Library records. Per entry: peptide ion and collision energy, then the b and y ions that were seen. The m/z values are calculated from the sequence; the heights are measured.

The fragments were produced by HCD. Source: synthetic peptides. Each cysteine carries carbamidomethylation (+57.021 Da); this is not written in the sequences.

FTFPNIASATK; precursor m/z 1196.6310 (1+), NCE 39
147.113 38 y1
248.160 81 y2
249.123 55 b2
319.198 40 y3
406.230 100 y4
477.267 95 y5
493.245 9 b4
590.351 33 y6
607.287 15 b5
704.394 16 y7
720.372 10 b6
801.446 64 y8
948.515 16 y9

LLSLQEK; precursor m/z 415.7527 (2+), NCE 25
147.113 1 y1
227.175 19 b2
259.153 1 y4^2
276.155 4 y2
302.669 1 y5^2
314.207 2 b3
359.211 2 y6^2
404.214 5 y3
427.292 1 b4
517.298 5 y4
555.350 1 b5
604.330 100 y5
684.393 1 b6
717.414 20 y6

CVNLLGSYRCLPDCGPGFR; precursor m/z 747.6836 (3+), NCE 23
175.119 1 y1
260.106 30 b2
374.149 23 b3
453.200 12 y8^2
487.233 23 b4
600.317 17 b5
612.287 7 b10^2
668.829 16 b11^2
693.314 6 y6
749.340 4 y12^2
792.856 10 y13^2
808.341 2 y7
821.367 100 y14^2
877.909 61 y15^2
905.393 26 y8
934.451 25 y16^2
991.472 95 y17^2
1336.650 2 b11

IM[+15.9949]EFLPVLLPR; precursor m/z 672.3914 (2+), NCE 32
175.119 2 y1
261.127 21 b2
272.172 12 y2
347.734 3 y6^2
385.256 5 y3
390.169 18 b3
498.340 4 y4
537.238 18 b4
597.408 2 y5
650.322 2 b5
694.461 100 y6
807.545 25 y7
954.614 25 y8
1083.656 56 y9
1230.692 2 y10